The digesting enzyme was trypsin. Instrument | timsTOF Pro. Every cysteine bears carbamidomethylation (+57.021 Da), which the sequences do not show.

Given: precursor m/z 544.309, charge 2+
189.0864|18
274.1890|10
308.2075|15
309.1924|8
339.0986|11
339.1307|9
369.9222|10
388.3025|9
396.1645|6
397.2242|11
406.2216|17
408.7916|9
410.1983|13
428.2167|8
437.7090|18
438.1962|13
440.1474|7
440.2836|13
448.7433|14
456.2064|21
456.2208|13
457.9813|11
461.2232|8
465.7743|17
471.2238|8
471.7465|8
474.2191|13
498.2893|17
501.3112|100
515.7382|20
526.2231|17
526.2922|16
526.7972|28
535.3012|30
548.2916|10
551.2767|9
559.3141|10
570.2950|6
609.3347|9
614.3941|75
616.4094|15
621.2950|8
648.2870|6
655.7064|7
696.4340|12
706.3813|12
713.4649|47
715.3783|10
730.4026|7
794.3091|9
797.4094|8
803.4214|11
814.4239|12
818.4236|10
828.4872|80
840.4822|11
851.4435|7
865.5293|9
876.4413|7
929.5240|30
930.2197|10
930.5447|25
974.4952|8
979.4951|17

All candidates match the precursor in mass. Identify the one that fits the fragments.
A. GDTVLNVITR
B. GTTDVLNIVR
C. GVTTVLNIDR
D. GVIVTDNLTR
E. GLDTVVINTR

B; GTTDVLNIVR. A count of matched b and y ions gives 0 for A, 8 for B, 0 for C, 1 for D and 0 for E.

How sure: very strong
Marked peaks: 274.19 (y(2)), 440.28 (VLNI internal), 456.21 (b(5)-H2O), 474.22 (b(5)), 501.31 (y(4)), 535.30 (precursor-H2O(2+)), 614.39 (y(5)), 696.43 (y(6)-NH3), 713.46 (y(6)), 797.41 (b(8)-NH3), 814.42 (b(8)), 828.49 (y(7)), 929.52 (y(8))